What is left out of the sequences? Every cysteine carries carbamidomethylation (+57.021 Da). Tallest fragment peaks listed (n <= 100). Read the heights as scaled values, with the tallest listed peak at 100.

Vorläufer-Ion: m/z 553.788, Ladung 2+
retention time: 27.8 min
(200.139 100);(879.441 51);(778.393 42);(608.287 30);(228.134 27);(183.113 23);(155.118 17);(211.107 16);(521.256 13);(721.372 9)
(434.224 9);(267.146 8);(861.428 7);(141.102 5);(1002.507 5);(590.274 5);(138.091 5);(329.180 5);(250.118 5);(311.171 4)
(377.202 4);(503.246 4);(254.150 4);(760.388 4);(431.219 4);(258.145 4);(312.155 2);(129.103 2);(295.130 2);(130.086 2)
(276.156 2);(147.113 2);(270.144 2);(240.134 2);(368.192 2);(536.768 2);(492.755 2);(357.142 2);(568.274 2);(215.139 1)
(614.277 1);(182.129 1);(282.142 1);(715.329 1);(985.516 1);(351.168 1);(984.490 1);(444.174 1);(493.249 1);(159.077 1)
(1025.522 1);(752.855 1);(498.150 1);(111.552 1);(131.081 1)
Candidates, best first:
1) NLTGLSSGTEK (probable)
2) NLTGLSSGTQ(+0.98)K (unlikely)
Modified residues: none | Formula: C45H79N13O19 | Intensity explained: 78% | Residues the ladder does not order: N1-L2
Annotated peaks (first sequence): 147.11 [y1+ +K]; 276.16 [y2+ +E]; 377.20 [y3+ +T]; 434.22 [y4+ +G]; 521.26 [y5+ +S]; 608.29 [y6+ +S]; 721.37 [y7+ +L]; 778.39 [y8+ +G]; 879.44 [y9+ +T]; 228.13 [b2+ +NL]; 329.18 [b3+ +T]; 129.10 [y1-H2O+]; 130.09 [y1-NH3+]; 258.15 [y2-H2O+]; 503.25 [y5-H2O+]; 590.27 [y6-H2O+]; 760.39 [y8-H2O+]; 861.43 [y9-H2O+]; 431.22 [y9-H2O++]; 211.11 [b2-NH3+]; 311.17 [b3-H2O+]; 312.16 [b3-NH3+]; 368.19 [b4-H2O+]; 200.14 [a2+]; 131.08 [int(TG-CO)]; 159.08 [int(TG)]; 215.14 [int(LT)]

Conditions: Sample: Homo sapiens. Fragmentation was carried out by HCD.